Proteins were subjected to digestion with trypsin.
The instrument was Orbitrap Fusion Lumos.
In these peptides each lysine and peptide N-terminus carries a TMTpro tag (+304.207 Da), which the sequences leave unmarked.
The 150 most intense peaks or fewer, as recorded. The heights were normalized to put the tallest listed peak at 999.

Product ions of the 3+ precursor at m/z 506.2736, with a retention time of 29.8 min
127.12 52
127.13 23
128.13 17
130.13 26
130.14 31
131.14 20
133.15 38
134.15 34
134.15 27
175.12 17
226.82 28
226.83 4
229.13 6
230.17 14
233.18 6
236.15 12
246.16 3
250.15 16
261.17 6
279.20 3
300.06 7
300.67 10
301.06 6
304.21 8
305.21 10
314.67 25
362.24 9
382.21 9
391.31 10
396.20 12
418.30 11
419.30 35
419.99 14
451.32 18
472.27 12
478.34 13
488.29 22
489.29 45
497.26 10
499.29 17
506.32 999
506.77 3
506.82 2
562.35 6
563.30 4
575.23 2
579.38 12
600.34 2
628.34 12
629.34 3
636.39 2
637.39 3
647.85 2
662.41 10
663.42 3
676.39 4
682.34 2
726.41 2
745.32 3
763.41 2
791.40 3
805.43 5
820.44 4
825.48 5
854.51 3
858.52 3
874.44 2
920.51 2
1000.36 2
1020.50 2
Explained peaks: y1 +K = 451.32; y2 +Q = 579.38; y3 +M[Oxidation] = 726.41; b1 +G = 362.24; b2 +H = 499.29; b2++ = 250.15; b3 +E = 628.34; b3++ = 314.67; b4 +Y = 791.40; b4++ = 396.20; y2-NH3 = 562.35; y3-CH4SO = 662.41; y4-CH4SO = 825.48; b5-CH4SO = 874.44; a3 = 600.34; a4 = 763.41; cleaved tag = 305.21; reporter = 127.12; reporter = 127.13; reporter = 128.13; reporter = 130.13; reporter = 130.14; reporter = 131.14; reporter = 133.15; reporter = 134.15; reporter = 134.15; b3 13C = 629.34; y3-CH4SO 13C = 663.42
Candidate sequences: {"GHEYM[Oxidation]QK": 0.99}
Modified residues: oxidation on M5; Molecular formula: C54[13C]14H107N13[15N]4O19S; Calculated mass: 1515.8001 Da; Intensity explained: 24%; Measured neutral mass: 1515.799 Da; Order not shown by the fragments: none